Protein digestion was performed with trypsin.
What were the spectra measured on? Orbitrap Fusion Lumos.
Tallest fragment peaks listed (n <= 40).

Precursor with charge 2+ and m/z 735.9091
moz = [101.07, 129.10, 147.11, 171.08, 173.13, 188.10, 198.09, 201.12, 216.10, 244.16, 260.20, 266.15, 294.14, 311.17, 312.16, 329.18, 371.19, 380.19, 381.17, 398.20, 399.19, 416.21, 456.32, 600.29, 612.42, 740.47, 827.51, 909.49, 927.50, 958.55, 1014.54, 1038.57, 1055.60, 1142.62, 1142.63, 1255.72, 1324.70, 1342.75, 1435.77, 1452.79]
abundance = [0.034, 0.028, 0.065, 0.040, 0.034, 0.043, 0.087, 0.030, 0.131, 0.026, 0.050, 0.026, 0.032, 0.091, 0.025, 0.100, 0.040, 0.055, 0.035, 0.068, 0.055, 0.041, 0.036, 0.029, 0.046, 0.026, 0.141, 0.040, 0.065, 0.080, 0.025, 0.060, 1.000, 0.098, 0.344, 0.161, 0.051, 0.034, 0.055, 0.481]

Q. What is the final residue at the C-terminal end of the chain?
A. It is lysine (K).

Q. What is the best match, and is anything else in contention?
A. QSLSPMSQRPVLK
How sure: confident, 99%

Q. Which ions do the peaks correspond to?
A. a1 101.07, y1-H2O 129.10, y1 147.11, int(SL-CO) 173.13, a2 188.10, b2-H2O 198.09, int(SL) 201.12, b2 216.10, y2 260.20, b3-H2O 311.17, b3-NH3 312.16, b3 329.18, b4-H2O 398.20, b4-NH3 399.19, b4 416.21, y4 456.32, int(PMSQR) 600.29, y5 612.42, y6 740.47, y7 827.51, y8 958.55, y9-NH3 1038.57, y9 1055.60, y10 1142.63, y11 1255.72, b12 1324.70, y12 1342.75